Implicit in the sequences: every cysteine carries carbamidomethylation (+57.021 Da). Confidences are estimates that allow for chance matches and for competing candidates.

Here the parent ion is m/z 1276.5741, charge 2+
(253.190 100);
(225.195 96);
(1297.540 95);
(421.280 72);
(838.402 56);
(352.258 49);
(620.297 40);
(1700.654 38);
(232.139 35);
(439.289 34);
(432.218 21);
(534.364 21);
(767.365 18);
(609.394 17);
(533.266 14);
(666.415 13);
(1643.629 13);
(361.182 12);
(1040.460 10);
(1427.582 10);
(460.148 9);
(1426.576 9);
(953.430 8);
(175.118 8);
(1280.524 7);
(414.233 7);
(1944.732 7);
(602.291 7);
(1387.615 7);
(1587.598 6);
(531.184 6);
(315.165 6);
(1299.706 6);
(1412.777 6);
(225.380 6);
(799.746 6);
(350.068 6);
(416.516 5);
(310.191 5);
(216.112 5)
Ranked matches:
  [Delta:H(2)C(2)]-IIVSLGGWGGCEPCSDAFSTAEGR - 0.90
Theoretical neutral mass: 2551.1472 Da
Explained intensity: 92%
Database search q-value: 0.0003
Source protein: chitinase (Fjoh_4757, A5FAK7)
Residues: 89-112
Species: Flavobacterium johnsoniae
Measured neutral mass: 2551.134 Da
Interpreted peaks:
175.118 y(1)
232.139 y(2)
361.182 y(3)
432.218 y(4)
533.266 y(5)
620.297 y(6)
767.365 y(7)
838.402 y(8)
953.430 y(9)
1040.460 y(10)
1297.540 y(12)
1426.576 y(13)
1643.629 y(15)
1700.654 y(16)
253.190 b(2)
352.258 b(3)
439.289 b(4)
609.394 b(6)
666.415 b(7)
602.291 y(6)-H2O
1280.524 y(12)-NH3
421.280 b(4)-H2O
534.364 b(5)-H2O
225.195 a(2)
315.165 internal-SLGG
460.148 internal-PCSD
531.184 internal-PCSDA
1427.582 y(13) 13C

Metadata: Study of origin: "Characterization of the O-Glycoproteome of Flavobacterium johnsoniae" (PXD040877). Organism(s): Flavobacterium johnsoniae UW101. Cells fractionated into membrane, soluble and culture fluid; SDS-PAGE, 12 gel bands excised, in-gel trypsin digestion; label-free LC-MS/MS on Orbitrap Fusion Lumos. Sample conditions: strain: UW101; material: soluble fraction; extract: SDS-PAGE gel bands, trypsin digest. For digestion, trypsin was used. MS instrument: Orbitrap Fusion Lumos.